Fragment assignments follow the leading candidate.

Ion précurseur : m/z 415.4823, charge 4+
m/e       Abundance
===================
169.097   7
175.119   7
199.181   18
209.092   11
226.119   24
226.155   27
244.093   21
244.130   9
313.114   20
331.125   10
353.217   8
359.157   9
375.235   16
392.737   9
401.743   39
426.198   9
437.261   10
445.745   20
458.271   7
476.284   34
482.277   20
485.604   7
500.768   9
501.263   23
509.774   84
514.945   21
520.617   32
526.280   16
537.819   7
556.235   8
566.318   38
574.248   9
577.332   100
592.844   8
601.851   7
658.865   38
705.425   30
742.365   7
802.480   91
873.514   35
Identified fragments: 375.235 = y3 +RVT | 476.284 = y4 +T | 577.332 = y5 +T | 705.425 = y6 +K | 353.217 = y6(2+) | 802.480 = y7 +P | 401.743 = y7(2+) | 873.514 = y8 +A | 437.261 = y8(2+) | 658.865 = y12(2+) | 482.277 = y13(3+) +K | 520.617 = y14(3+) +D | 458.271 = y4-18 | 392.737 = y7-18(2+) | 169.097 = int(AP) | 226.155 = int(PK) | 244.093 = int(DQ) | 244.130 = int(DK) | 313.114 = int(DQS-18) | 331.125 = int(DQS) | 359.157 = int(DKD)
First choice: VDKDQSIAPKTTRVT, secure
Modified residues: none | Chemical formula: C70H123N21O25 | Calculated monoisotopic mass: 1657.8999 Da | Error: +0.1 ppm | Bonds covered: 9 of 14 | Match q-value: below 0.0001 | Protein match: Dolichyl-diphosphooligosaccharide--protein glycosyltransferase subunit 2 (Rpn2, Q9DBG6) | Protein positions: 383-397 | Protein's organism: Mus musculus | Observed mass: 1657.900 Da | Residues whose order the peaks leave open: D4-I7, R13-T15

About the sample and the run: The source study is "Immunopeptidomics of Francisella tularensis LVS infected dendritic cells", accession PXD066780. Measurement was carried out with no protease digestion. Data acquired on Q Exactive.